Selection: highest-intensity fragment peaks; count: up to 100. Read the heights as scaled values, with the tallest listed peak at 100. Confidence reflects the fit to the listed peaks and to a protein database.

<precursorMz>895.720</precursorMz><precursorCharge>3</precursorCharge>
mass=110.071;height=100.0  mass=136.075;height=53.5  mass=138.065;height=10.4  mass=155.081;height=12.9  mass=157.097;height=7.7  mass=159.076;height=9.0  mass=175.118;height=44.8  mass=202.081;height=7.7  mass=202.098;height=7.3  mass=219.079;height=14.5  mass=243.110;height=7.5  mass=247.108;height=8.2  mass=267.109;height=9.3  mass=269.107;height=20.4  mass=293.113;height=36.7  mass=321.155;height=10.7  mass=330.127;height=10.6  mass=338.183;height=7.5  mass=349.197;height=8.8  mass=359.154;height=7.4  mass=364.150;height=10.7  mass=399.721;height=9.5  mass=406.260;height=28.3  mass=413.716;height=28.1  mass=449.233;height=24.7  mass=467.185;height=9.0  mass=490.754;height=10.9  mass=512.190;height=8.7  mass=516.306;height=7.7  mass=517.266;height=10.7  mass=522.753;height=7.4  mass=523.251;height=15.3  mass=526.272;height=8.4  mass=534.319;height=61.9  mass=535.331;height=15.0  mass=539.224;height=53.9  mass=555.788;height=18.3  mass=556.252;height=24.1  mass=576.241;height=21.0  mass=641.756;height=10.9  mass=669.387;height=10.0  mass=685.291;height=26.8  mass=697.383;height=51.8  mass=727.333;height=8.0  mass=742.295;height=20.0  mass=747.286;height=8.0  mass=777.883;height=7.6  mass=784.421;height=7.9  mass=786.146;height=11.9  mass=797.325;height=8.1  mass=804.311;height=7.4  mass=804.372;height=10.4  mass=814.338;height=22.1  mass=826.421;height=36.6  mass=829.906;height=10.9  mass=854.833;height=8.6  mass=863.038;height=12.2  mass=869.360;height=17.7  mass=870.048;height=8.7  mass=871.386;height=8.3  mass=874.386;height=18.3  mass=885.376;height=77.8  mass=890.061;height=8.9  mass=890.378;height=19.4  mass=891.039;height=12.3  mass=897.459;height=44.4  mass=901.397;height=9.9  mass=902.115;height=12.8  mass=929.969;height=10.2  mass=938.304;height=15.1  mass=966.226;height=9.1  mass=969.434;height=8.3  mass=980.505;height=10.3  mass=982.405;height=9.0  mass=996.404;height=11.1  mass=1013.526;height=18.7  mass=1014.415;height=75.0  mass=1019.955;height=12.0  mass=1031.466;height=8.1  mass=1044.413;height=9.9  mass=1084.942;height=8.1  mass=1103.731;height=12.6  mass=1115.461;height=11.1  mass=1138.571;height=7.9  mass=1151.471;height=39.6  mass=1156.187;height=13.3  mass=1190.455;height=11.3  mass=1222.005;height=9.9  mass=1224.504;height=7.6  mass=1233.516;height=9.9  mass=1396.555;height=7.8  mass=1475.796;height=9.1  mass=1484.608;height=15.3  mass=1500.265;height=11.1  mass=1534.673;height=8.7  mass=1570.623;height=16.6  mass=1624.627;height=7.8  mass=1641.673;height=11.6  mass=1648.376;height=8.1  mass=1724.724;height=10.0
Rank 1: (tmtpro)-TQYEAM(ox)ASSNMHEAEEW(diox)YR - 0.90
Chemical formula: C107[13C]7H166N28[15N]2O41S2 | Calculated mass: 2684.1444 Da | Bond coverage: 18 of 18 | Protein: Glial fibrillary acidic protein (GFAP, P14136) | Organism: Homo sapiens | Measured neutral mass: 2684.138 Da | Order not fixed by the main ion series: none
Peak labels:
110.07	imm. H
136.08	imm. Y
159.08	internal AS
175.12	y(1)
202.08	internal SN
219.08	internal AM(ox)
267.11	internal HE
269.11	internal MH
293.11	internal YE
321.16	y(2)-NH3
330.13	internal EAE
338.18	y(2)
364.15	internal YEA
406.26	b(1)
467.19	internal HEAE
512.19	internal NMHE
516.31	b(2)-H2O
534.32	b(2)
539.22	y(3)-NH3
556.25	y(3)
576.24	y(8)++
641.76	y(9)++
669.39	a(3)
685.29	y(4)
697.38	b(3)
742.30	y(11)++
814.34	y(5)
826.42	b(4)
874.39	prec-CH4SO+++
885.38	y(6)
897.46	b(5)
996.40	y(7)-H2O
1014.42	y(7)
1138.57	b(8)-CH4SO
1151.47	y(8)
1396.56	y(10)
1534.67	b(11)
1570.62	y(12)
1624.63	y(13)-NH3
1641.67	y(13)

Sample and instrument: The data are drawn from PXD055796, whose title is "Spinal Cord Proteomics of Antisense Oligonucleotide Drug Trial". The sample under study is from Homo sapiens. Conditions of this sample: run type: fraction series; material: spinal cord tissue; extract: high-pH reversed-phase peptide fraction; fraction: 49. Digestion: trypsin. These are HCD spectra acquired on Orbitrap Astral.